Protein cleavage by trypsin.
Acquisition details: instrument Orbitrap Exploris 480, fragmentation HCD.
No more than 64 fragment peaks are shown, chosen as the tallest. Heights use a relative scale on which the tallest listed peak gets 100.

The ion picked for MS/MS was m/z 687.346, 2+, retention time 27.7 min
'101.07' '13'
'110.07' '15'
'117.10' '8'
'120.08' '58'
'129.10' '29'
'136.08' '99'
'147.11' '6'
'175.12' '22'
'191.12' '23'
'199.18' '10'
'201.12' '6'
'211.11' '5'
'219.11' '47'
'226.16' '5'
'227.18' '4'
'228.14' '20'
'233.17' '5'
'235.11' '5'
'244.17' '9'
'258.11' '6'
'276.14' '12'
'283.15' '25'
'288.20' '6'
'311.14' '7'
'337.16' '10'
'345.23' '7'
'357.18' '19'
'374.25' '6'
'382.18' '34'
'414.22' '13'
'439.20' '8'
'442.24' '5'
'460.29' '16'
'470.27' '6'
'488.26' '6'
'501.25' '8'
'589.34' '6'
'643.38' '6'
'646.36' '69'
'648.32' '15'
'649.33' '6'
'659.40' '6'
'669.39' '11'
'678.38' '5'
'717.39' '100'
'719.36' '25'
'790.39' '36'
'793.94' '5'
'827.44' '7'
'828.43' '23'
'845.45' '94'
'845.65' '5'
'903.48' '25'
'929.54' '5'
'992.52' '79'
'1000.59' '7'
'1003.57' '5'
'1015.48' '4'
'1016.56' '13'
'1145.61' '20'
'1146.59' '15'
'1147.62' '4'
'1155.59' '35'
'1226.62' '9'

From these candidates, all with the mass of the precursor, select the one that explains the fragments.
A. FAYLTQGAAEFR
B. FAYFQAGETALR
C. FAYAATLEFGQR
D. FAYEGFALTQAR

Select B (FAYFQAGETALR).

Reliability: probable
Assignments:
immonium Q 101.07
immonium F 120.08
immonium Y 136.08
y1 175.12
a2 191.12
b2 219.11
int. AY 235.11
int. AGE 258.11
int. FQ 276.14
int. YF-CO 283.15
y2 288.20
int. YF 311.14
b3 382.18
y8-H2O++ 414.22
int. YFQ 439.20
y4 460.29
y9-NH3++ 488.26
y5 589.34
y6 646.36
y7 717.39
y8-H2O 827.44
y8-NH3 828.43
y8 845.45
y9 992.52
y10 1155.59
y11 1226.62
Apparently also in the isolation window: VQELLAAGMDVAR (2+, m/z 686.87): b2 228.14, y3 345.23, b3 357.18, b4 470.27, y6 648.32, y7 719.36, y8 790.39, y9 903.48, y10 1016.56, y11 1145.61